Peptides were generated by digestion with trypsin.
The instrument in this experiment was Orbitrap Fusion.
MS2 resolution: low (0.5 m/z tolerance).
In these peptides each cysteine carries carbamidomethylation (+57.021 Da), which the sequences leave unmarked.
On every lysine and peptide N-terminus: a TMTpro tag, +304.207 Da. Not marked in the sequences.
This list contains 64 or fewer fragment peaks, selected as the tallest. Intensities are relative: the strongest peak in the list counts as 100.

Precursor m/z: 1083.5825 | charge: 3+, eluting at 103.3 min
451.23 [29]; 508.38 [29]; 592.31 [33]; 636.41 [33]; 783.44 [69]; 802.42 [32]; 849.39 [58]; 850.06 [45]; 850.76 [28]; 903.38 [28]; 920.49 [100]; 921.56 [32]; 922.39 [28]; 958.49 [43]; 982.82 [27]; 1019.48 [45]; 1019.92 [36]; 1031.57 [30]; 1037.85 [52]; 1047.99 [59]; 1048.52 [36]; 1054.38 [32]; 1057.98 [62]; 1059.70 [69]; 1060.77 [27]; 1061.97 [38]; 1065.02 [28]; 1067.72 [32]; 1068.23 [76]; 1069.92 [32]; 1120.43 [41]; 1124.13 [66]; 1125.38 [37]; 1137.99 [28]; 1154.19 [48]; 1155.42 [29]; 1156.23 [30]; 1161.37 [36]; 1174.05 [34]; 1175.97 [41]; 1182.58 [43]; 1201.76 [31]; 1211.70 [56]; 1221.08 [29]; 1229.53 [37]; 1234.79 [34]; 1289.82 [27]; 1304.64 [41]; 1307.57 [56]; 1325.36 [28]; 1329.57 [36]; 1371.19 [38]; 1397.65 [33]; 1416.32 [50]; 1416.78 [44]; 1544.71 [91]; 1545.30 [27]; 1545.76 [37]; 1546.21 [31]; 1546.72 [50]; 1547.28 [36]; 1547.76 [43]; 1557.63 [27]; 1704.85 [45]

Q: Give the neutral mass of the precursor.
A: Multiplying (m/z − 1.00728) by 3 gives a neutral mass of 3247.726 Da.

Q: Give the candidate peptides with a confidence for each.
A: ISSPLTGASADSTLVFNTYVHFQGK
Certainty: 99%

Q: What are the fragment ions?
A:
- 451.23: y1
- 508.38: y2
- 592.31: b3
- 636.41: y3
- 783.44: y4
- 802.42: b5
- 903.38: b6 or y5-NH3
- 920.49: y5
- 921.56: y5 isotope
- 1019.48: y6
- 1031.57: b8
- 1156.23: b20-H2O++
- 1174.05: y19++
- 1182.58: y7
- 1304.64: b11
- 1307.57: b22++
- 1329.57: y22++
- 1371.19: b23++
- 1397.65: y9
- 1416.32: y24++
- 1544.71: y10
- 1704.85: b15